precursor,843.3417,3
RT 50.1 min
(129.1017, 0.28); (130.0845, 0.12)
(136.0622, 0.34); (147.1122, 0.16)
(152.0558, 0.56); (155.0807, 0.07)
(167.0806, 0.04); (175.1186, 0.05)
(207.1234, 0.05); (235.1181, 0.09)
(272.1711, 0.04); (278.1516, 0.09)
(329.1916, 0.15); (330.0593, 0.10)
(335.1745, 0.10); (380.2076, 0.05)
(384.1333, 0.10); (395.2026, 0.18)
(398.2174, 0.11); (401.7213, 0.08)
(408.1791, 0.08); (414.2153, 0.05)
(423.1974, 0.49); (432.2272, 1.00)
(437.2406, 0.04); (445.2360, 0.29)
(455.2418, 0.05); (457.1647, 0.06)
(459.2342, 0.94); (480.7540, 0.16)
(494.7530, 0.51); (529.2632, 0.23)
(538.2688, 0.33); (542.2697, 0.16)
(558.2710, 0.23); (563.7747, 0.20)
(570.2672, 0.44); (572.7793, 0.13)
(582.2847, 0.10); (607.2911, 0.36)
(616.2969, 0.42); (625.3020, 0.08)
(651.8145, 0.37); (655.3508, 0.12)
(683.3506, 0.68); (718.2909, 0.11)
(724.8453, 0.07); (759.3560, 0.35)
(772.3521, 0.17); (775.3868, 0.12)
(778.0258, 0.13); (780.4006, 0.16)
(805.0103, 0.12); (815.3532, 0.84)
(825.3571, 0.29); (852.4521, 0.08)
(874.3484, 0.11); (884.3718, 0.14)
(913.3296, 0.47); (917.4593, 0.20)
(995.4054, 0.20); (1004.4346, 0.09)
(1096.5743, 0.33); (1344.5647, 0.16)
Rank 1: DGLHFLPHASSSAQS[Phospho]PC[Carbamidomethyl]GS[Phospho]PGMK
Confidence: 65%
Could also be: DGLHFLPHASS[Phospho]SAQSPC[Carbamidomethyl]GS[Phospho]PGMK (20%); DGLHFLPHAS[Phospho]SSAQSPC[Carbamidomethyl]GS[Phospho]PGMK (10%)
The fragments leave the site open.
From protein: Girdin (CCDC88A, Q3V6T2) | Species: Homo sapiens
Identified fragments (first sequence):
y1-H2O	129.1017
y1-NH3	130.0845
y1	147.1122
internal PG	155.0807
internal PH-CO	207.1234
internal PH	235.1181
y2	278.1516
y3	335.1745
a4	395.2026
internal LHF	398.2174
y8-H3PO4++	408.1791
y4-H2O	414.2153
b4	423.1974
y4	432.2272
internal GLHF	455.2418
y8++	457.1647
b8++	459.2342
b9++	494.7530
b10-H2O++	529.2632
b10++	538.2688
a5	542.2697
y6-H3PO4	558.2710
b5	570.2672
b11-H2O++	572.7793
b12-H2O++	616.2969
b12++	625.3020
b13-H2O++	651.8145
a6	655.3508
b6	683.3506
b14++	724.8453
b15-H3PO4++	759.3560
b7	780.4006
y8-H3PO4	815.3532
y17-H3PO4++	874.3484
y8	913.3296
b8	917.4593
y19-H3PO4++	1004.4346

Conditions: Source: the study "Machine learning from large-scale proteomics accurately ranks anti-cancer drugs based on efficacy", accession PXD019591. Derived from Homo sapiens. Sample conditions: material: cancer cell line. The peptides come from proteins digested with trypsin. Instrument = Q Exactive Plus.